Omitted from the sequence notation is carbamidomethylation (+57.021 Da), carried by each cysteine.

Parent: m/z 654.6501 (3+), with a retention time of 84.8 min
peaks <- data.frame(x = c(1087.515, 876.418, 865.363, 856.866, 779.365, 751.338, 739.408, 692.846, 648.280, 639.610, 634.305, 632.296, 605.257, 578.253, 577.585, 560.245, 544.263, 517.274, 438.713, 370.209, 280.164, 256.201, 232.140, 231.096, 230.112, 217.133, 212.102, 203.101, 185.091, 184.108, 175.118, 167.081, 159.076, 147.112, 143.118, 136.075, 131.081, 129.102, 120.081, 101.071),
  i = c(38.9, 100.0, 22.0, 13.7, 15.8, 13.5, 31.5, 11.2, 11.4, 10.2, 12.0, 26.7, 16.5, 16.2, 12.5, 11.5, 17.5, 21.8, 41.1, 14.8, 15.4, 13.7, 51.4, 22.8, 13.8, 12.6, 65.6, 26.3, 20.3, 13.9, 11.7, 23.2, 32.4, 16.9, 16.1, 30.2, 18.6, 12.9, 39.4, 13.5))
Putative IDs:
1. SAASNFPSLPNPFDGNAQK (confidence 0.99)
Bonds covered: 9 of 18; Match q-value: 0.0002; Protein match: Uncharacterized protein (AXG93_684s1410, A0A176W8C0); Protein positions: 454-472; Species: Marchantia polymorpha
Annotated peaks: 101.071 = imm(Q), 120.081 = imm(F), 129.102 = y1-H2O+, 131.081 = a2+, 147.112 = y1+, 159.076 = b2+, 167.081 = internal PS-H2O, 185.091 = internal PS, 212.102 = b3-H2O+, 230.112 = b3+, 438.713 = y8++, 517.274 = y5+, 544.263 = y10++, 560.245 = b6-H2O+, 578.253 = b6+, 632.296 = y6+, 692.846 = y13++, 779.365 = y7+, 876.418 = y8+, 1087.515 = y10+

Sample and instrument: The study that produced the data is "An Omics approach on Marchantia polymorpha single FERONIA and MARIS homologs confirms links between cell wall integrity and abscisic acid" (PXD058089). This one is from Marchantia polymorpha. Conditions of this sample: run type: fraction series; material: thallus with rhizoids; pooled conditions: Tak-1, Tak-2, Mpfer-1, Mpmri-1; extract: strong cation exchange fractionation; fraction: SCX fraction 5. Peptides were produced with trypsin as the protease. Data were collected with HCD fragmentation on Q Exactive Plus.